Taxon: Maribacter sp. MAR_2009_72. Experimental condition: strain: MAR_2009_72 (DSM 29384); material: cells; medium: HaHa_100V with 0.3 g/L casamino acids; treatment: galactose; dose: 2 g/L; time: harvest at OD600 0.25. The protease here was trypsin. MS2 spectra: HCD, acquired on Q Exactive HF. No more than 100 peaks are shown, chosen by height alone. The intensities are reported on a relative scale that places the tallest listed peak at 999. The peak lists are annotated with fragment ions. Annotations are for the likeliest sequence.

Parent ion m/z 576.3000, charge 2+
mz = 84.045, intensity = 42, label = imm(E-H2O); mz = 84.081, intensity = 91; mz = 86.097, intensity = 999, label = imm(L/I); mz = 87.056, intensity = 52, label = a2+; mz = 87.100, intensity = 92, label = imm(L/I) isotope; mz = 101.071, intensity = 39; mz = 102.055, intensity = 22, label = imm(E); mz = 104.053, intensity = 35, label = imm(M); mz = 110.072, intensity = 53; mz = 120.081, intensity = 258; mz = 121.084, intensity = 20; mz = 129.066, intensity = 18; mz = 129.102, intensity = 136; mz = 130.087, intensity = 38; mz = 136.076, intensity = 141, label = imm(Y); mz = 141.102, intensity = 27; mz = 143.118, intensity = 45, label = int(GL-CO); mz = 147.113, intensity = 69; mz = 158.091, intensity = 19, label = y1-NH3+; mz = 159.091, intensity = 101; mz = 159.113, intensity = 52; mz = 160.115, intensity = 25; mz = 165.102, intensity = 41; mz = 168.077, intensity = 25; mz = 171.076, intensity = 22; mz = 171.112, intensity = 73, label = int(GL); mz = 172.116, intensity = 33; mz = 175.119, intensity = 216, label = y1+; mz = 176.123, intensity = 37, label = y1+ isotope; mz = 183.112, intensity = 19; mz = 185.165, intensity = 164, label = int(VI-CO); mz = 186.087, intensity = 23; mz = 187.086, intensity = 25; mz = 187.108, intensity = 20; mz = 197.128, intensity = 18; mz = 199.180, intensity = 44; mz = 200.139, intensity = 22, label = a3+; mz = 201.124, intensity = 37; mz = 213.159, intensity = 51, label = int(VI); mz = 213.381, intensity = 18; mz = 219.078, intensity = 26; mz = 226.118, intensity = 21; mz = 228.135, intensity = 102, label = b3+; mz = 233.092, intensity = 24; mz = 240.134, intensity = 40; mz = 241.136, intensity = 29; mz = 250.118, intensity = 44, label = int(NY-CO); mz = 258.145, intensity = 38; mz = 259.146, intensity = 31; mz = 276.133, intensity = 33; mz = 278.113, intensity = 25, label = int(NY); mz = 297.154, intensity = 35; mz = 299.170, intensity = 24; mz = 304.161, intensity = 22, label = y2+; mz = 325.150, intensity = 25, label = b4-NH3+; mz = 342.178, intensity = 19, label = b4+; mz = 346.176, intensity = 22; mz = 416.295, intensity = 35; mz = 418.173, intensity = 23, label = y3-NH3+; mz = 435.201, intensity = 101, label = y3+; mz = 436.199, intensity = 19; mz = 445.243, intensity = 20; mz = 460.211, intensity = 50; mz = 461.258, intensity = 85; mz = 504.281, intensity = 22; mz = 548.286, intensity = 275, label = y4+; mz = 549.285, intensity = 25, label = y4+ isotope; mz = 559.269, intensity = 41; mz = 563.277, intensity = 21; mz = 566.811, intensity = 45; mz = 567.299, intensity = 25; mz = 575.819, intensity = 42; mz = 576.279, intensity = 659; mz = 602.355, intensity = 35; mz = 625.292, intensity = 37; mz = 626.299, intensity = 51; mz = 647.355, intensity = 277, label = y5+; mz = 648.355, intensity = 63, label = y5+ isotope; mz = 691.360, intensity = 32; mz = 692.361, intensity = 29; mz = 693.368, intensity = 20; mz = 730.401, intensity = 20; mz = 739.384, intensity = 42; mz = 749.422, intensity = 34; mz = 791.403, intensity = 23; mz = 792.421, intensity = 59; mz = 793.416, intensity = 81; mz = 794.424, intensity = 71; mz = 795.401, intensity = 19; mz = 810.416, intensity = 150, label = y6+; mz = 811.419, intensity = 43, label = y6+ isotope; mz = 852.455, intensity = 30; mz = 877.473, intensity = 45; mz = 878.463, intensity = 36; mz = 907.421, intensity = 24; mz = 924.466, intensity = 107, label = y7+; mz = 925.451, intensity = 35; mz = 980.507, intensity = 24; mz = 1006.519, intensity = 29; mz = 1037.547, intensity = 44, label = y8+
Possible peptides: {"GGLNYVIMER": 0.99}
Elemental formula: C50H82N14O15S | Theoretical neutral mass: 1150.5805 Da | Precursor error: +4.3 ppm | Matched intensity: 50% | Bonds covered: 8 of 9 | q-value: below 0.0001 | Measured neutral mass: 1150.585 Da